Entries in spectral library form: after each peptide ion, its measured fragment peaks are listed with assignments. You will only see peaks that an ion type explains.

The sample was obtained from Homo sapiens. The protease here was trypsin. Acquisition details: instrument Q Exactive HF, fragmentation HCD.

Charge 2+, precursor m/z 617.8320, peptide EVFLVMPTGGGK
120.0810 87 imm(F)
129.1025 33 y1-H2O+
130.0865 10 y1-NH3+
147.1127 19 y1+
201.1234 71 a2+
229.1184 46 b2+
261.1584 28 y3+
318.1752 13 y4+
358.1783 14 b3-H2O+
376.1874 26 b3+
516.2783 100 y6+
647.3181 78 y7+
746.3876 64 y8+
859.4697 19 y9+
1006.5392 24 y10+
Estimated confidence: confident

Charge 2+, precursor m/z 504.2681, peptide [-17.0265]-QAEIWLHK
129.1024 38 y1-H2O+
130.0868 30 y1-NH3+
147.1127 61 y1+
155.0809 26 a2+
159.0916 18 imm(W)
183.0764 21 b2+
266.1602 40 y2-H2O+
284.1713 64 y2+
312.1187 32 b3+
397.2100 21 a4+
404.2286 17 y6-H2O++
425.2033 17 b4+
437.2322 24 internal WLH
583.3354 100 y4+
611.2813 21 b5+
696.4229 25 y5+
Estimated confidence: probable

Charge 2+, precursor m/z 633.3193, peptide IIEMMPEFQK
120.0810 33 imm(F)
129.1024 32 y1-H2O+
130.0863 10 y1-NH3+
147.1128 18 y1+
199.1083 13 internal PE-CO
199.1805 100 a2+
215.1392 8 internal IE-CO
227.1026 11 internal PE
227.1752 42 b2+
243.1340 11 internal IE
258.1451 9 y2-NH3+
261.0894 8 internal EM
356.2198 23 b3+
374.1726 20 internal IEM
422.2387 21 y3+
502.2312 11 internal PEFQ
648.3346 75 y5+
779.3729 23 y6+
910.4140 20 y7+
1021.4495 9 y8-H2O+
1039.4591 45 y8+
1152.5344 9 y9+
Estimated confidence: confident

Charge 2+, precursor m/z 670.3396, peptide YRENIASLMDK
129.1023 92 y1-H2O+
130.0864 41 y1-NH3+
136.0757 88 imm(Y)
147.1128 100 y1+
365.1845 27 b6-H2O++
393.1782 21 y3+
575.2855 12 y5-H2O+
593.2938 10 y5+
661.3302 19 parent-H2O++
747.3767 17 b6+
816.4008 13 b7-H2O+
834.4096 24 b7+
947.4965 42 b8+
1050.5314 15 a9+
1078.5321 35 b9+
1193.5597 40 b10+
Estimated confidence: confident